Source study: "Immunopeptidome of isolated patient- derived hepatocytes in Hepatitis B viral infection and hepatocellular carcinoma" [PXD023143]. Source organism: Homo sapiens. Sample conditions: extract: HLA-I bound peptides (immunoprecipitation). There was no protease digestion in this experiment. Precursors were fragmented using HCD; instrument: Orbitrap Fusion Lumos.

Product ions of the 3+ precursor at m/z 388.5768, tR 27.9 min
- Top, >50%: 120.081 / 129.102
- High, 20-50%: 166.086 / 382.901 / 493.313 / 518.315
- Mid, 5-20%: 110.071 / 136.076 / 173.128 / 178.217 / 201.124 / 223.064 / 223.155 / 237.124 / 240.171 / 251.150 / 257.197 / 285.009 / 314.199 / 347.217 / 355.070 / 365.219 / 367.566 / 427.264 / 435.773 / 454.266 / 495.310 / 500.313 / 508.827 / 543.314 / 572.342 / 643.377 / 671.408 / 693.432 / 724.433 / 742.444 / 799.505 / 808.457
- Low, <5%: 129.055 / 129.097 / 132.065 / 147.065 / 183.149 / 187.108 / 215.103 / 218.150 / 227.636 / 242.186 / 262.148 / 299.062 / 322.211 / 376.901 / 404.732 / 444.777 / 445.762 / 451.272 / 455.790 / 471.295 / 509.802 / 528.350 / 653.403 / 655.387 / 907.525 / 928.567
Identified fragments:
y1: 166.086
y2: 237.124
y3: 365.219
y4: 493.313
y6: 693.432
y6++: 347.217
y7: 808.457
y7++: 404.732
y8: 907.525
y8++: 454.266
y9++: 518.315
b2: 257.197
b2++: 129.102
b4: 471.295
b6: 671.408
b7: 799.505
y9-NH3++: 509.802
b2-NH3: 240.171
b4-NH3++: 227.636
b6-H2O: 653.403
b8-NH3++: 455.790
parent-NH3+++: 382.901
internal SL-CO: 173.128
internal VD-CO: 187.108
internal SL: 201.124
internal VD: 215.103
internal LK: 242.186
imm(F): 120.081
Candidates, best first:
1. KKVDSLKKAF - 99%
Mass error: +1.0 ppm
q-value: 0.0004
From protein: Caveolae-associated protein 2 (CAVIN2, O95810)
Protein positions: 237-246
Observed mass: 1162.709 Da
Stretches of unproven order: S5-L6